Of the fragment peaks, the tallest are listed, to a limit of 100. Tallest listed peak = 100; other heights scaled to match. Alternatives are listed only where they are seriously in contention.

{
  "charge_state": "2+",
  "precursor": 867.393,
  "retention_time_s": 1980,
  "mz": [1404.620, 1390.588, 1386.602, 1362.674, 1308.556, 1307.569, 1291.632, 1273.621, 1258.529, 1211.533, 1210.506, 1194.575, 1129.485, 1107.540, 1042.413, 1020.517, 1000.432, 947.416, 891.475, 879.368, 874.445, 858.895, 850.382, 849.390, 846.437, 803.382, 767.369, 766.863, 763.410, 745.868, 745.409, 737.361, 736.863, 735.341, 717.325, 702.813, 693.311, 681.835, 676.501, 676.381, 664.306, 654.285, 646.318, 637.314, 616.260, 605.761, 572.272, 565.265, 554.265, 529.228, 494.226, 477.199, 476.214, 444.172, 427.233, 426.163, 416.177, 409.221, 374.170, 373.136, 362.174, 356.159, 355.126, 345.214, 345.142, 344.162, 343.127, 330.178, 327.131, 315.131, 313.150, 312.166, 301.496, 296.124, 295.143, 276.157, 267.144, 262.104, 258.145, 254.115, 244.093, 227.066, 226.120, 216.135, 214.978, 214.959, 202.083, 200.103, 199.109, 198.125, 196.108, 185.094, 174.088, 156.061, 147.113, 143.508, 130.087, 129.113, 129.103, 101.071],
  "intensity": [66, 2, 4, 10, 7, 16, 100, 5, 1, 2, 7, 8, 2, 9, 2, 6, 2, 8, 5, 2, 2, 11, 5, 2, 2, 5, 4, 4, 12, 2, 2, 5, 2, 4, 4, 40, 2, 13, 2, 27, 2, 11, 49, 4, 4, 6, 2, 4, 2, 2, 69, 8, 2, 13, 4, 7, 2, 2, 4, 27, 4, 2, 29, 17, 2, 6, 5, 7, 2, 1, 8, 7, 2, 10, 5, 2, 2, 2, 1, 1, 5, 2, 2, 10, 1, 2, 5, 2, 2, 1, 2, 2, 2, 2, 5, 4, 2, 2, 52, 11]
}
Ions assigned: 147.11 is y1 +K, 276.16 is y2 +E, 879.37 is y7, 1042.41 is y8 +Y, 1210.51 is y10 +PA, 605.76 is y10²⁺, 1307.57 is y11 +P, 654.29 is y11²⁺, 1404.62 is y12 +P, 702.81 is y12²⁺, 766.86 is y13²⁺ +K, 202.08 is b2 +NS, 330.18 is b3 +K, 427.23 is b4 +P, 129.10 is y1-H2O, 130.09 is y1-NH3, 258.15 is y2-H2O, 1386.60 is y12-H2O, 312.17 is b3-H2O, 313.15 is b3-NH3, 409.22 is b4-H2O, 174.09 is a2, 858.90 is precursor-NH3²⁺, 767.37 is y13²⁺+i
Peptide call: NSKPPPAYESEEEEK
ID confidence: 99%
Elemental formula: C74H112N18O30
Intensity explained: 31%
Backbone bonds with an ion: 8 of 14
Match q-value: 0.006
Protein's organism: Gallus gallus

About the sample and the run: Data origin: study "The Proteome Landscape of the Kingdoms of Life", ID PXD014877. Sample conditions: organism: Gallus gallus; fraction: high-pH fraction 7. Proteolysis: trypsin. Fragmentation by HCD; spectra measured on Q Exactive.